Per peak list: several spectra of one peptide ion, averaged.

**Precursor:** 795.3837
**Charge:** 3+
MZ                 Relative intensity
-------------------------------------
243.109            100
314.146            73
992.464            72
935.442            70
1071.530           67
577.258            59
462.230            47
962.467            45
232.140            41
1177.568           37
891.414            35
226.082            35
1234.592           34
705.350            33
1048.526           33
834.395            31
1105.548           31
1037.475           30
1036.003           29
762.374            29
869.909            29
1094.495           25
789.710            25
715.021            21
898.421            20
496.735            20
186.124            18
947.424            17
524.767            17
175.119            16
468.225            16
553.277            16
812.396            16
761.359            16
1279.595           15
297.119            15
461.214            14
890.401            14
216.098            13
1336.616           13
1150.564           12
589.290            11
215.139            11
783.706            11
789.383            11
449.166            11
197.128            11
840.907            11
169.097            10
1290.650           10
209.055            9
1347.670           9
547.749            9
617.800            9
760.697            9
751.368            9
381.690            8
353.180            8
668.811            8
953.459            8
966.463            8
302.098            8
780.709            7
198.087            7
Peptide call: NQAFK[Carboxymethyl]NGEFIEITEKDTEGR [firm]
Calculated mass: 2383.1292 Da | Intensity explained: 64% | Protein: Alkyl hydroperoxide reductase C (ahpC, P0AE08) | Residues: 13-32 | Taxon: Escherichia coli | Stretches of unproven order: N1-Q2, K5-N6, G7-E8, T17-E18
Fragment matches:
| m/z | ion |
|---|---|
| 243.109 | b_2 |
| 314.146 | b_3 |
| 935.442 | y_8 |
| 1071.530 | y_18(2+) |
| 577.258 | y_5 |
| 462.230 | y_4 |
| 962.467 | y_16(2+) |
| 232.140 | y_2 |
| 1177.568 | y_10 |
| 226.082 | b_2-NH3 |
| 705.350 | y_6 |
| 1048.526 | y_9 |
| 834.395 | y_7 |
| 1036.003 | y_17(2+) |
| 1094.495 | b_9 |
| 789.710 | p-NH3(3+) |
| 947.424 | b_8 |
| 524.767 | y_9(2+) |
| 175.119 | y_1 |
| 468.225 | y_8(2+) |
| 812.396 | y_14(2+) |
| 761.359 | b_6 |
| 297.119 | b_3-NH3 |
| 461.214 | b_4 |
| 1336.616 | b_11 |
| 589.290 | y_10(2+) |
| 215.139 | int. IT |
| 789.383 | p-H2O(3+) |
| 197.128 | int. IT-H2O |
| 1290.650 | y_11 |
| 547.749 | b_9(2+) |
| 353.180 | y_6(2+) |
| 668.811 | b_11(2+) |

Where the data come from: This sample is of Escherichia coli origin. Dissociation method: HCD.